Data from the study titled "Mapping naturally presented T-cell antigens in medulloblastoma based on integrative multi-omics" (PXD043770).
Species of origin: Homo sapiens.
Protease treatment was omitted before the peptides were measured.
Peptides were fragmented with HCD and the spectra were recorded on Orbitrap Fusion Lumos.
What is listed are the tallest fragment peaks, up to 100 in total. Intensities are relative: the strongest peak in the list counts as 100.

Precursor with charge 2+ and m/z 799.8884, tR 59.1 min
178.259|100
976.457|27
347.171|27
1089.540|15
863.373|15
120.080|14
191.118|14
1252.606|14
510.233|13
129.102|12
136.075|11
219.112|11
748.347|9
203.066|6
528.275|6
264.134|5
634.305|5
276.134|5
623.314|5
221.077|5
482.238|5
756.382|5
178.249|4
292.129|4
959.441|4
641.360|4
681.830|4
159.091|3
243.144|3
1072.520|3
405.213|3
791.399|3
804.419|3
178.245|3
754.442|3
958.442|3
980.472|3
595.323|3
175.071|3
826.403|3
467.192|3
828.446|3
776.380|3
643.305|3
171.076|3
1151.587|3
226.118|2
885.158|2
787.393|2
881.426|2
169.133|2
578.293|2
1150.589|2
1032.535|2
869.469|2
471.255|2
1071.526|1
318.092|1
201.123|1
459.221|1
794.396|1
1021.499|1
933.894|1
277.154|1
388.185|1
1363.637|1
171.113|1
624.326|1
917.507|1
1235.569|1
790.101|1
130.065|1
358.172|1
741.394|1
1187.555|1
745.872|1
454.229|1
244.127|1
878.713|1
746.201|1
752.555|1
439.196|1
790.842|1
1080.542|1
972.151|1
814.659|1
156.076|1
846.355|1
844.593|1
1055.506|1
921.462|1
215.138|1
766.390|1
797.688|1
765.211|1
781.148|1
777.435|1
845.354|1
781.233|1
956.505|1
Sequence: AFQYIIDNKGIDSD (secure, 99%)
PTMs: none; Chemical formula: C71H107N17O25; Calculated monoisotopic mass: 1597.7624 Da; Error: -0.1 ppm; Cleavages seen: 9 of 13; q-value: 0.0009; Source protein: Cathepsin S (CTSS, P25774); Location: 188-201; Neutral mass: 1597.762 Da
Ion assignments:
immonium F: 120.080
immonium Y: 136.075
int GI: 171.113
a2: 191.118
y2-H2O: 203.066
b2: 219.112
y2: 221.077
int NK: 243.144
int QY-CO: 264.134
int FQ: 276.134
int YI: 277.154
int QY: 292.129
y3-H2O: 318.092
b3: 347.171
int DNK: 358.172
int QYI: 405.213
int FQY: 439.196
int IDNK: 471.255
a4: 482.238
b4: 510.233
a5: 595.323
b5: 623.314
y6: 634.305
y12-H2O++: 681.830
y7: 748.347
y8: 863.373
y9-H2O: 958.442
y9: 976.457
y10-H2O: 1071.526
y10-NH3: 1072.520
y10: 1089.540
b10: 1150.589
y11-NH3: 1235.569
y11: 1252.606
y12-NH3: 1363.637